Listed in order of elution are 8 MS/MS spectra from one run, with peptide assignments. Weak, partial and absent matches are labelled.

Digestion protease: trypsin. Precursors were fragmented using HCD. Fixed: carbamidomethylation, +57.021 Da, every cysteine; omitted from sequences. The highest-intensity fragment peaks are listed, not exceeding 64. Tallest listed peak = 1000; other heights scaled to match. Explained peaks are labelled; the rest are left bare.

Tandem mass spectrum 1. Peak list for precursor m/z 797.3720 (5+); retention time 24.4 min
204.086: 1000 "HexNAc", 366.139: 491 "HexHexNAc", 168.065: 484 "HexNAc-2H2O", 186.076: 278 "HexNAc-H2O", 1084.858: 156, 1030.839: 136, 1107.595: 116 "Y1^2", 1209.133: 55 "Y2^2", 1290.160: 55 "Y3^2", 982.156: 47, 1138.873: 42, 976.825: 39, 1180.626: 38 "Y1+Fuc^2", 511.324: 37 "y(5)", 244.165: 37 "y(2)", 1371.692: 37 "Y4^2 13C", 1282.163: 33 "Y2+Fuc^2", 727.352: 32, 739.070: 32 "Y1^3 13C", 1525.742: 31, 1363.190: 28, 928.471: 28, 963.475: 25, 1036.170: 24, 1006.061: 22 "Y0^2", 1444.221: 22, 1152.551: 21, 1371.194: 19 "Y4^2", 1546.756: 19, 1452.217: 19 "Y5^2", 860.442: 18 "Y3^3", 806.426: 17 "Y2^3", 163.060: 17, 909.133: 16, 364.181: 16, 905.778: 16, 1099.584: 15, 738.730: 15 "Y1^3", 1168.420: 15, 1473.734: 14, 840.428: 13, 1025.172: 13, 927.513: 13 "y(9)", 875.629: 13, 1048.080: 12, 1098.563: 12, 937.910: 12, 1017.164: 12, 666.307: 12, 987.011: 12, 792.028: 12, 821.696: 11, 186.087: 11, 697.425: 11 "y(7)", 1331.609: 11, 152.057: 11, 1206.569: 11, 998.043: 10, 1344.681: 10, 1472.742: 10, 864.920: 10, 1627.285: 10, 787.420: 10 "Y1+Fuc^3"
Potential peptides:
  KLHINHNN[+1971.7189]LTESVGPLPK (0.90)
Modified residues: an N-glycan of composition HexNAc5Hex5Fuc1 on N8
Theoretical neutral mass: 3981.8200 Da
Matched intensity: 74%

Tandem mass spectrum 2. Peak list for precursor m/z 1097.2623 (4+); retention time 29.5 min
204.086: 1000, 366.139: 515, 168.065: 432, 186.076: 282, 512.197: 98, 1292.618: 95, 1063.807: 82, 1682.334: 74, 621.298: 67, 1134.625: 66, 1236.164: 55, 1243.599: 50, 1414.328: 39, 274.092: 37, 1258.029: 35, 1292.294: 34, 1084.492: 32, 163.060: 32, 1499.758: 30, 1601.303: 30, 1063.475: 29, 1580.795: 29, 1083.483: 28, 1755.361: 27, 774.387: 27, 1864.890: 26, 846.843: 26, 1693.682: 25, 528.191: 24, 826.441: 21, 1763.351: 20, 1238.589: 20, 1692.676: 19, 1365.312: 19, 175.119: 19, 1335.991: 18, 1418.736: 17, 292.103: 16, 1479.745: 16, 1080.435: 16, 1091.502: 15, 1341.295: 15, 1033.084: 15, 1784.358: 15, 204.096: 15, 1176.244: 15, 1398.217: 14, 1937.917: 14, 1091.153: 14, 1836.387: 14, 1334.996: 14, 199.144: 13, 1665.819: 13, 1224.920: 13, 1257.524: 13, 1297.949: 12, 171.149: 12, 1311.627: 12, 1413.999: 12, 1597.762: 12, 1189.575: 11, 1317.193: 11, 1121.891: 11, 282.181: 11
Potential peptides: no reliable match

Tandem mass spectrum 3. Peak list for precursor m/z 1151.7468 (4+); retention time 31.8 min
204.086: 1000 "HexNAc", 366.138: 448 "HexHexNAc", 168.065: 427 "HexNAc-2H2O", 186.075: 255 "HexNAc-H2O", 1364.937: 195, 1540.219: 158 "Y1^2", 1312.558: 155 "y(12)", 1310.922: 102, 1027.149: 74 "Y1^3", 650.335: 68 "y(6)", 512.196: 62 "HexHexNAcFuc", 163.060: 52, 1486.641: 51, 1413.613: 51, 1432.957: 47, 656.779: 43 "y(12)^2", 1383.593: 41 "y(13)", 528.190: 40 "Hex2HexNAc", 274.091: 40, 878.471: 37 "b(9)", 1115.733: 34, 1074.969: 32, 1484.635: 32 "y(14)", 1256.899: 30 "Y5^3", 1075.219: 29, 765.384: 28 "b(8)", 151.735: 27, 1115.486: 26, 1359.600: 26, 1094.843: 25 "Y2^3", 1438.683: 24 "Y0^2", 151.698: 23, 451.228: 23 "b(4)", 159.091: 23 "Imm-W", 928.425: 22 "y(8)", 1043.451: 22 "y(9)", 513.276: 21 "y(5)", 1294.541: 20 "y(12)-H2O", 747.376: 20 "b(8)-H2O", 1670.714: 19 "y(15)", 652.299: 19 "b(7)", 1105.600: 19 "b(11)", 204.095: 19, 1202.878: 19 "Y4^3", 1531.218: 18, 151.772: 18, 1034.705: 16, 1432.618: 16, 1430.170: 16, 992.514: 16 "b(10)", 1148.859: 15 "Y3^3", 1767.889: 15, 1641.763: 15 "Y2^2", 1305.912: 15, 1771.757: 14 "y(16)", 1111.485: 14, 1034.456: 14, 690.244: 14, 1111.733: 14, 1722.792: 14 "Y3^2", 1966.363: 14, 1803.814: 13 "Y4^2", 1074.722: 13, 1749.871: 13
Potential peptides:
  AEIHGGSLINLTWTAPGDDYDHGTAHK, glycosylated (about 1728 Da of glycan, composition uncertain) (0.90)

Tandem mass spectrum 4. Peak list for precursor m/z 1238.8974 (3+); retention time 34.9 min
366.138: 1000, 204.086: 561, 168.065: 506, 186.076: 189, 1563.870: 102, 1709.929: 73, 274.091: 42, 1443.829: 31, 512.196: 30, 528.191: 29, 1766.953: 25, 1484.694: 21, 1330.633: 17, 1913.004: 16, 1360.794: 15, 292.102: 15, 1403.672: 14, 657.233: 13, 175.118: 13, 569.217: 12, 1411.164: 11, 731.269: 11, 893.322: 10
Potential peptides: none found

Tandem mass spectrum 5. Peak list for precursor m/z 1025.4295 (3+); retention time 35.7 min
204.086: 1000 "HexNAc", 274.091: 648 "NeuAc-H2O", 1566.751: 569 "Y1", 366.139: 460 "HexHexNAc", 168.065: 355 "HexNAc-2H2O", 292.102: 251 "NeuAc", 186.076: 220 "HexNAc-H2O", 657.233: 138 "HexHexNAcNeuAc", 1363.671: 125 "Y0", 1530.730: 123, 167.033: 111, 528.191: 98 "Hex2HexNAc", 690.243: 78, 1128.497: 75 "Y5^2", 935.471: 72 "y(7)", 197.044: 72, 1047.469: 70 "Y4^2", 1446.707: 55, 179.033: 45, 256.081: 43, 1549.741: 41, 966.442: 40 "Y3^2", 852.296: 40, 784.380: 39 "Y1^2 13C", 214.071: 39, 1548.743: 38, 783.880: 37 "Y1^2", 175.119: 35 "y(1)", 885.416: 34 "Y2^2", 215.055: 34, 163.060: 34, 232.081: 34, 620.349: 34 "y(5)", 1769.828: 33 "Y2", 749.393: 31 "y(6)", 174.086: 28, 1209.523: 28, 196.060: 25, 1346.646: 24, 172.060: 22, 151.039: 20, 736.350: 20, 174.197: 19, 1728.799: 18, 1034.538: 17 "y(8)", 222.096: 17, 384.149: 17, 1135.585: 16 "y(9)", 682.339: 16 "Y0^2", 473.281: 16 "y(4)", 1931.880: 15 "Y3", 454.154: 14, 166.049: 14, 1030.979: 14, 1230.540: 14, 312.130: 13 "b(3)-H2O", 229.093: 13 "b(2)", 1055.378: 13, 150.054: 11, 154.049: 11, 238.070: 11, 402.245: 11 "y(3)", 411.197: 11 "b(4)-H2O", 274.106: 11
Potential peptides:
  N[+1710.5977]NTVWEFANIR (0.90)
Modified residues: an N-glycan of composition HexNAc3Hex5NeuAc1 on N1
Theoretical neutral mass: 3073.2657 Da
Matched intensity: 80%

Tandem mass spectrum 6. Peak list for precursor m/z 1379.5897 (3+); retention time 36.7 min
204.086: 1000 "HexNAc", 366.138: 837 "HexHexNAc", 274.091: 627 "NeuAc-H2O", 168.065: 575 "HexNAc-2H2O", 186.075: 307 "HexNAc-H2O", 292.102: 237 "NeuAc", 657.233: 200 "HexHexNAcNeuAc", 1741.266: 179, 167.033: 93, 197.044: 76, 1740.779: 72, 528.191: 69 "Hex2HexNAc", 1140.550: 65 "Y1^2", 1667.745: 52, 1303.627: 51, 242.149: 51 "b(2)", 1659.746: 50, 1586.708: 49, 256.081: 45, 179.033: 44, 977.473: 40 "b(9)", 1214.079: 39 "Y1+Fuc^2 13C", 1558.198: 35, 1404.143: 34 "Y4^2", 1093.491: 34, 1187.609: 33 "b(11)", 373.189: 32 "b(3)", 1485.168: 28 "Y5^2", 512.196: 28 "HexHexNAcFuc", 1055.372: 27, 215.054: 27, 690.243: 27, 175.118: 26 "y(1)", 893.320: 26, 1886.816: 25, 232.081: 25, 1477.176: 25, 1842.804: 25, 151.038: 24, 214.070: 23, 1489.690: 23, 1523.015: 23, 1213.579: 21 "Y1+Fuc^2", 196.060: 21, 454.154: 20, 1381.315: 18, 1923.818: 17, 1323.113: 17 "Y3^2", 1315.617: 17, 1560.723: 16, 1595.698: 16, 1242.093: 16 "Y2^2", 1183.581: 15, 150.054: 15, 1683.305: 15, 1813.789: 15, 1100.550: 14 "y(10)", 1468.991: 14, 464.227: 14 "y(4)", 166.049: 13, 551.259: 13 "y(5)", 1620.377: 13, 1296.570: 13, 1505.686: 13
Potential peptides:
  IQMLSFAGEPLPQN[+2059.7349]SSMAR (0.90)
Modified residues: an N-glycan of composition HexNAc4Hex5Fuc1NeuAc1 on N14
Theoretical neutral mass: 4135.7482 Da
Matched intensity: 76%

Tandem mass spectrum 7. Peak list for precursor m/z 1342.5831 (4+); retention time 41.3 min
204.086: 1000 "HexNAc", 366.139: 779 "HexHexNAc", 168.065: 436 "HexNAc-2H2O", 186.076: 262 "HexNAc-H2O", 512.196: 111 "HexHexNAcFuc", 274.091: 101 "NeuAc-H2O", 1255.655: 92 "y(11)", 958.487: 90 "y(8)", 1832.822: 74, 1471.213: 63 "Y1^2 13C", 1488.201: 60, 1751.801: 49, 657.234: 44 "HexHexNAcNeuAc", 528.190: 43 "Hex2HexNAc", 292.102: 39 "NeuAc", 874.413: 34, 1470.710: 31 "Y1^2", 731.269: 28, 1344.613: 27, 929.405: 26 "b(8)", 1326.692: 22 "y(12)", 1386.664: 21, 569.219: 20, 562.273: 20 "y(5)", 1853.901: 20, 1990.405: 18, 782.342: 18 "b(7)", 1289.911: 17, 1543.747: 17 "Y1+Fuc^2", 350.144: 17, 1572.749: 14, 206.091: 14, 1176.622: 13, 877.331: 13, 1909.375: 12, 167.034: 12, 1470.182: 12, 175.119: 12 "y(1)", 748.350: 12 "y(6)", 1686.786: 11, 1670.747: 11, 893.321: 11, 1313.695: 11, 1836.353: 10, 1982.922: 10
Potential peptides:
  NPNNDQVFPN[+2627.9465]GTLAPSIPIWGGSWR picked at isotope +2 (0.90)
Modified residues: an N-glycan of composition HexNAc6Hex6Fuc1NeuAc1 on N10
Theoretical neutral mass: 5364.2874 Da
Matched intensity: 86%

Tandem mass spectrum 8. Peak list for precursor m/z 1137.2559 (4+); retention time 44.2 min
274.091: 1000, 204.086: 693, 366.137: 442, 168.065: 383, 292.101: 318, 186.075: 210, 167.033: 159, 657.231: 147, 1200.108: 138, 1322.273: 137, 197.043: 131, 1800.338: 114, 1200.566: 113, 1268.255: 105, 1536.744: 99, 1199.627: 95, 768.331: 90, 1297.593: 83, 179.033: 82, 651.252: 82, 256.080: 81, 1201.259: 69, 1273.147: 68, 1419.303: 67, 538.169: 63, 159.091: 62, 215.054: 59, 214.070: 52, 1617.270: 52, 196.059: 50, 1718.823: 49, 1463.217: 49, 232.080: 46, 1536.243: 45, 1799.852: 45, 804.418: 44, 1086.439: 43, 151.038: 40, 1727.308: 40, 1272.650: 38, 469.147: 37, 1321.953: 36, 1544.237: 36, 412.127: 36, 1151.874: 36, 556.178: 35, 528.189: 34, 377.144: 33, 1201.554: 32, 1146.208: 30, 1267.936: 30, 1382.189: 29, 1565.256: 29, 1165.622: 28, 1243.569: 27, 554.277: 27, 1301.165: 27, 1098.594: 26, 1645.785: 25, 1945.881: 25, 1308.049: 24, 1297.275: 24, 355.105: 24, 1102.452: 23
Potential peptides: none found